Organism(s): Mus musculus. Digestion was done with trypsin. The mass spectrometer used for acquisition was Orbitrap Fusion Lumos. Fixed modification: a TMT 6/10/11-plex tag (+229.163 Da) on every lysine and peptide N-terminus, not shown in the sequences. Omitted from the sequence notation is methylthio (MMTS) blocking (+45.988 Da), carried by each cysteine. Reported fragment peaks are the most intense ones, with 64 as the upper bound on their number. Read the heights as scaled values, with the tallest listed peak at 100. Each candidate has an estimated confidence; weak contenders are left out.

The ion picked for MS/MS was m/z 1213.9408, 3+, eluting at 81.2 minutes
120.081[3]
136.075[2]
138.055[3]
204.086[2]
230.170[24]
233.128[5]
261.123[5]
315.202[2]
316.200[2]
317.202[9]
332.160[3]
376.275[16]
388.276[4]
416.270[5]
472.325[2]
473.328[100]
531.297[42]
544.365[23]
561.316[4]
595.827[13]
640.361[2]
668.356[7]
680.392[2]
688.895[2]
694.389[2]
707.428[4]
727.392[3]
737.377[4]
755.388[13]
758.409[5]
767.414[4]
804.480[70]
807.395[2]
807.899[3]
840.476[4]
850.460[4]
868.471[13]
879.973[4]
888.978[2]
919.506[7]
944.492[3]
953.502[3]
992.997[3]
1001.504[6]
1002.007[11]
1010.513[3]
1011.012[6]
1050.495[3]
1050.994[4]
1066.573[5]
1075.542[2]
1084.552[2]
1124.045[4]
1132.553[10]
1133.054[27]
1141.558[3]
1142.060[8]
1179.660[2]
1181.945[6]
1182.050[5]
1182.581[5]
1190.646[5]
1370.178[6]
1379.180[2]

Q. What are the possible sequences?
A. SVDHSIPRS(ph)PVELEEDFDVIFDPYAPK
Assignment confidence: 99%

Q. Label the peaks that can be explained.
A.
- 120.081: imm. F
- 136.075: imm. Y
- 230.170: intact tag
- 233.128: internal PY-CO
- 261.123: internal PY
- 317.202: b1
- 332.160: internal PYA
- 376.275: y1
- 388.276: a2
- 416.270: b2
- 473.328: y2
- 531.297: b3
- 544.365: y3
- 561.316: b8++
- 595.827: b9-H3PO4++
- 640.361: a4
- 668.356: b4
- 707.428: y4
- 727.392: a5
- 737.377: b5-H2O
- 755.388: b5
- 758.409: b12-H3PO4++
- 804.480: y5
- 807.395: b12++
- 807.899: b12++ isotope
- 840.476: a6
- 850.460: b6-H2O
- 868.471: b6
- 919.506: y6
- 1001.504: b16-H3PO4++
- 1002.007: b16-H3PO4++ isotope
- 1050.495: b16++
- 1050.994: b16++ isotope
- 1066.573: y7
- 1132.553: b18-H3PO4++
- 1179.660: y8
- 1190.646: b9-H3PO4

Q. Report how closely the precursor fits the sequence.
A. Error +1.5 ppm vs. calculated m/z 1213.9390.

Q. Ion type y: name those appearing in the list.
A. y1, y2, y3, y4, y5, y6, y7 and y8.

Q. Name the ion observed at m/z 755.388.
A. Ion: b5. m/z: 755.388. Corresponds to the first 5 residues (SVDHS), charge 1+.